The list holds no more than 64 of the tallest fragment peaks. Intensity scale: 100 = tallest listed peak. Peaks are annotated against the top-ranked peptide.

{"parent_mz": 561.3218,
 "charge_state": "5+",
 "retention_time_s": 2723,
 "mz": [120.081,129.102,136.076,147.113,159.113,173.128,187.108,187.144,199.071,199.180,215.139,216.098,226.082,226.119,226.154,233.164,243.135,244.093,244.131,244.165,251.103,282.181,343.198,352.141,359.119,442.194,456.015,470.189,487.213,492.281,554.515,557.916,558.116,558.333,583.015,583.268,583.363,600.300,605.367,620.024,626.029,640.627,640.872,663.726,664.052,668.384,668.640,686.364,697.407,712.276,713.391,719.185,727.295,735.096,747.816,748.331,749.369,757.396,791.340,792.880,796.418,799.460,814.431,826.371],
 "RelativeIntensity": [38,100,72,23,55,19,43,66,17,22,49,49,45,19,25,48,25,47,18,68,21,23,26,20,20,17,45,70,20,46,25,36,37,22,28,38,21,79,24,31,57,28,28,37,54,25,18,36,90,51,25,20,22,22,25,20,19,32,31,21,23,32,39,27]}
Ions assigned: y1 at 147.113 | y2 at 244.165 | y4 at 492.281 | y5 at 605.367 | y15^3 at 583.015 | y16^3 at 626.029 | y17^3 at 663.726 | y18^3 at 697.407 | y19^3 at 735.096 | b2 at 244.093 | b3 at 359.119 | b4 at 487.213 | b5 at 600.300 | b6 at 713.391 | b7 at 814.431 | y1-18 at 129.102 | y2-18 at 226.154 | b2-18 at 226.082 | b4-17 at 470.189 | b5-17 at 583.268 | b7-18 at 796.418 | a2 at 216.098 | parent-17^5 at 557.916 | internal LT-28 at 187.144 | internal LT at 215.139 | internal IE at 243.135 | internal DK at 244.131 | Imm-F at 120.081 | parent-17^5 iso1 at 558.116
Proposed peptides:
* NEDKILTIEVKKGWKEGTKITFPK (99%)
Mods: none
Molecular formula: C129H212N32O37
Calculated monoisotopic mass: 2801.5691 Da
Error: +1.2 ppm
Intensity explained: 55%
Cleavages seen: 12 of 23
Precursor neutral mass: 2801.573 Da
Stretches of unproven order: N1-E2, V10-K19, T21-F22

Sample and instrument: The sample analysed here came from Homo sapiens. The enzyme used for digestion was trypsin. Fragmentation method: HCD.